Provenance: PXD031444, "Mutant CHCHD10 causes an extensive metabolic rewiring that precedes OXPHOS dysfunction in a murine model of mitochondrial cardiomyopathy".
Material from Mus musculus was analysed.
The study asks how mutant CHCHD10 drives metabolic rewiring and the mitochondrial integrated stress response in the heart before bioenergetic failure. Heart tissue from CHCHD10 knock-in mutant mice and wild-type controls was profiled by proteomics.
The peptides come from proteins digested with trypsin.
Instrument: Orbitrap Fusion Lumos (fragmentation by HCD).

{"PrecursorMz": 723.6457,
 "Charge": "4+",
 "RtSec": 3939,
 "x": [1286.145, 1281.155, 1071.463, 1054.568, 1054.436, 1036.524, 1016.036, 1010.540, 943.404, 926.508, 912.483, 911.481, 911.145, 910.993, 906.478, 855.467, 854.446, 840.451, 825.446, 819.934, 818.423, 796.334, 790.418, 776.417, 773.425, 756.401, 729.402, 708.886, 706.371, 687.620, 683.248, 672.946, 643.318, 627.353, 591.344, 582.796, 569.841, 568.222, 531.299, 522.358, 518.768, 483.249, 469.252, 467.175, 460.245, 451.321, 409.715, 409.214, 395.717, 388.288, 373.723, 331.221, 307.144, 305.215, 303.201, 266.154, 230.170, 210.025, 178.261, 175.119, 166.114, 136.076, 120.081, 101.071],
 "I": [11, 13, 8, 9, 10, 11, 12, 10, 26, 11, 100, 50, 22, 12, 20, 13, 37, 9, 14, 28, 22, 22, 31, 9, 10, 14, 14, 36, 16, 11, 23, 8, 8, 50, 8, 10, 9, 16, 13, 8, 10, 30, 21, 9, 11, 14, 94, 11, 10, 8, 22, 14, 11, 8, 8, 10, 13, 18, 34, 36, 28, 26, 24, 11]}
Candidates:
- (+304.21)-SQADK(+304.21)DYYQLQAVLEAERR	99%
Modified residues: a TMTpro tag on the N-terminus and a TMTpro tag on K5 | Molecular formula: C114[13C]14H205N31[15N]4O40 | Theoretical neutral mass: 2890.5434 Da | Precursor error: +3.6 ppm | Bonds covered: 13 of 18 | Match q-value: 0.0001 | Source protein: Rho-associated protein kinase 1 (Rock1, P70335) | Position in protein: 597-615 | Taxon: Mus musculus
Marked peaks: {"imm. Q": 101.071, "imm. Y": 136.076, "y2++": 166.114, "y1+": 175.119, "y4++": 266.154, "whole tag": 305.215, "y2+": 331.221, "y4+": 531.299, "b5++": 569.841, "b3+": 591.344, "b6++": 627.353, "y5-NH3+": 643.318, "b4+": 706.371, "b7++": 708.886, "y15+++": 729.402, "y6-NH3+": 756.401, "y6+": 773.425, "b8++": 790.418, "y13++": 819.934, "b9++": 854.446, "y7-NH3+": 855.467, "b18+++": 906.478, "b10++": 910.993, "y8-NH3+": 926.508, "b12++": 1010.540, "y9-NH3+": 1054.568}